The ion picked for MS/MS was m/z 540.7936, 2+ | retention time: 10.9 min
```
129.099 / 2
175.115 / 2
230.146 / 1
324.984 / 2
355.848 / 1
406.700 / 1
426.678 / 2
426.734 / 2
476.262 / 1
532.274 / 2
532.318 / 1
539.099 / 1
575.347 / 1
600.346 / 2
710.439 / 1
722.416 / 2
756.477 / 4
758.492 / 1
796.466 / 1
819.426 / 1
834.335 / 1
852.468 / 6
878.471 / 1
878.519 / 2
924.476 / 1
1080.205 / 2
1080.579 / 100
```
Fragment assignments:
- 575.347: y5
- 722.416: y6 +F
- 878.519: y7 +R
- 819.426: b7
- 532.274: precursor-NH3++
- 1080.579: precursor
First choice: SDRFVTISR (90%)
Elemental formula: C46H77N15O15
Calculated monoisotopic mass: 1079.5724 Da
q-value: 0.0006
Measured neutral mass: 1079.573 Da

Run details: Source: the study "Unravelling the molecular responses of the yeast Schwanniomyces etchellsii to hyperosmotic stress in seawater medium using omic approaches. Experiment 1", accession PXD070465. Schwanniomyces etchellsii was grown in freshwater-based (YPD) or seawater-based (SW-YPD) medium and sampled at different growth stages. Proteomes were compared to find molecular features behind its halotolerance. Recorded for this sample: organism: Schwanniomyces etchellsii; strain: CECT 11406; material: yeast cells. Digestion was done with trypsin. Which instrument? TripleTOF 6600+.